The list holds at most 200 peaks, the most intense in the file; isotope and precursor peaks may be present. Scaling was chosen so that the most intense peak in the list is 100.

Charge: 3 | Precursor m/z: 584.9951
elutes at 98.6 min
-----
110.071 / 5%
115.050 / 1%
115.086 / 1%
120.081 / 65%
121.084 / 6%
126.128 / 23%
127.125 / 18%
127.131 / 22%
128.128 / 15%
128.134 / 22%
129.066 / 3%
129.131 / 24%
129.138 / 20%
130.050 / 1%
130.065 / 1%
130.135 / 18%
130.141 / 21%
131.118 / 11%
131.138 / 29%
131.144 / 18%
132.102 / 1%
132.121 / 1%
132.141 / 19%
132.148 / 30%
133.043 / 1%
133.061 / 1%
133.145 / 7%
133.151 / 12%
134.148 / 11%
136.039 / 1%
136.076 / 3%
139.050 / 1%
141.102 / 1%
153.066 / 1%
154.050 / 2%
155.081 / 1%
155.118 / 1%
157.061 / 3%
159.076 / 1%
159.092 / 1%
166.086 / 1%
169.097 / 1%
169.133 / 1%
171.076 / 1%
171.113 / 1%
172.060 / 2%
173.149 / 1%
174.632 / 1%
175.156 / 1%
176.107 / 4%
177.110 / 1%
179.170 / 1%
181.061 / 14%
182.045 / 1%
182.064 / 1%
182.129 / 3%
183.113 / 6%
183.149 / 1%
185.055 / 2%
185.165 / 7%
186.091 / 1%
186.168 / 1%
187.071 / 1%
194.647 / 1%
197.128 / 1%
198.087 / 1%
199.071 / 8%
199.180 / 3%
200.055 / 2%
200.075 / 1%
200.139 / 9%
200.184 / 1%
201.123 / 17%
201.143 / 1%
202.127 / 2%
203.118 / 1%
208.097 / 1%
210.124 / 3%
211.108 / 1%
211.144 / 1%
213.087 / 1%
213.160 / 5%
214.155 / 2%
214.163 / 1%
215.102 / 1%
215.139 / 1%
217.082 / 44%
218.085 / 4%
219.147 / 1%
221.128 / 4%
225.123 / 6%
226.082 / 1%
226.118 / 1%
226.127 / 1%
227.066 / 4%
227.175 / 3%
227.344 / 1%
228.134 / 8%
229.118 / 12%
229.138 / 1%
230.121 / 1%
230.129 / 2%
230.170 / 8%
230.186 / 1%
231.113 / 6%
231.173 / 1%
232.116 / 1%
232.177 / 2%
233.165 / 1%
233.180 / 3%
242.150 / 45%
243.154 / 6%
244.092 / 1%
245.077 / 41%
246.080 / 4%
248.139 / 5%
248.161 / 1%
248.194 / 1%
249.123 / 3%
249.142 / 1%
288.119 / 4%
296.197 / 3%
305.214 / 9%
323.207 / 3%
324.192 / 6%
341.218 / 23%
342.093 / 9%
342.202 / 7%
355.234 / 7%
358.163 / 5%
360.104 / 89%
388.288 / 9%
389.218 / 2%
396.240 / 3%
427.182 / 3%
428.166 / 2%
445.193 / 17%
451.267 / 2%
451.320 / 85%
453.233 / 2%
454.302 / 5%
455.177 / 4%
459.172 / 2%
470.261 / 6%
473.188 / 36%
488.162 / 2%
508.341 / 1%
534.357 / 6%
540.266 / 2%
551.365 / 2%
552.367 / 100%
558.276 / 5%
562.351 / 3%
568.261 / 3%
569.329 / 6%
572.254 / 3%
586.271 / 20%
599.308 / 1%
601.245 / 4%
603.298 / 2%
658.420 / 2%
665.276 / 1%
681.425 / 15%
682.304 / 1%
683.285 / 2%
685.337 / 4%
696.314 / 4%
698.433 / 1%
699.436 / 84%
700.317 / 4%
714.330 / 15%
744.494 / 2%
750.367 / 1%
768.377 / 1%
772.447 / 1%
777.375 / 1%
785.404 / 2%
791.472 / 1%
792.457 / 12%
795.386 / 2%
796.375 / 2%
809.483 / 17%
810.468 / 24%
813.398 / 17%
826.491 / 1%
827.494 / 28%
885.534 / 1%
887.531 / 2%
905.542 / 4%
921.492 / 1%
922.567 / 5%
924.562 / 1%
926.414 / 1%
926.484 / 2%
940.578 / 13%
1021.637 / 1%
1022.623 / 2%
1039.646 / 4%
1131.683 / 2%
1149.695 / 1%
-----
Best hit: DEDILQVLQFTK(tmtpro) (confidence 0.99)
Mods: a TMTpro tag on K12
Formula: C73[13C]7H130N16[15N]2O25
Monoisotopic mass: 1751.9630 Da
Precursor mass error: +0.3 ppm
Protein: Rho GTPase-activating protein 21 (Arhgap21, A0A8I6GDA1)
Precursor neutral mass: 1751.963 Da
Residues whose order the peaks leave open: D1-E2, L5-Q6
Fragment assignments: 451.32 is y1 | 552.37 is y2 | 699.44 is y3 | 827.49 is y4 | 940.58 is y5 | 1039.65 is y6 | 245.08 is b2 | 360.10 is b3 | 473.19 is b4 | 714.33 is b6 | 813.40 is b7 | 926.48 is b8 | 534.36 is y2-18 | 681.43 is y3-18 | 341.22 is y3-18^2 | 809.48 is y4-18 | 810.47 is y4-17 | 922.57 is y5-18 | 1021.64 is y6-18 | 1022.62 is y6-17 | 1149.70 is y7-18 | 227.07 is b2-18 | 342.09 is b3-18 | 455.18 is b4-18 | 568.26 is b5-18 | 696.31 is b6-18 | 795.39 is b7-18 | 796.38 is b7-17 | 217.08 is a2 | 445.19 is a4 | 785.40 is a7 | 185.17 is internal VL-28 | 199.18 is internal IL-28 | 200.14 is internal QV-28 | 201.12 is internal DI-28 | 213.16 is internal VL | 214.16 is internal LQ-28 | 221.13 is internal FT-28 | 227.18 is internal IL | 228.13 is internal QV | 229.12 is internal DI | 231.11 is internal FT-18 | 242.15 is internal LQ | 249.12 is internal FT | 342.20 is internal DIL | 355.23 is internal ILQ | 358.16 is internal EDI | 389.22 is internal LQF | 454.30 is internal ILQV | 470.26 is internal DILQ | 120.08 is F immonium | 305.21 is intact tag | 126.13 is reporter ion | 127.13 is reporter ion | 127.13 is reporter ion | 128.13 is reporter ion | 128.13 is reporter ion | 129.13 is reporter ion | 129.14 is reporter ion | 130.14 is reporter ion | 130.14 is reporter ion | 131.14 is reporter ion | 131.14 is reporter ion | 132.14 is reporter ion | 132.15 is reporter ion | 133.15 is reporter ion | 133.15 is reporter ion | 134.15 is reporter ion | 121.08 is F immonium iso1 | 186.17 is internal VL-28 iso1 | 201.14 is internal QV-28 iso1 | 202.13 is internal DI-28 iso1 | 214.16 is internal VL iso1 | 218.09 is a2 iso1 | 229.14 is internal QV iso1 | 230.12 is internal DI iso1 | 232.12 is internal FT-18 iso1 | 243.15 is internal LQ iso1 | 246.08 is b2 iso1

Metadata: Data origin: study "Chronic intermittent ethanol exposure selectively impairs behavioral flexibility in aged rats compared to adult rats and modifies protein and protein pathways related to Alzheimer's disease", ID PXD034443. The sample is from Rattus norvegicus. Sample conditions: material: hippocampus; time: young adult (8 weeks old at start); tmt mix: ethanol gavage and water gavage rats; fraction: 24. Digestion of the proteins employed trypsin. Acquisition was done on Q Exactive HF.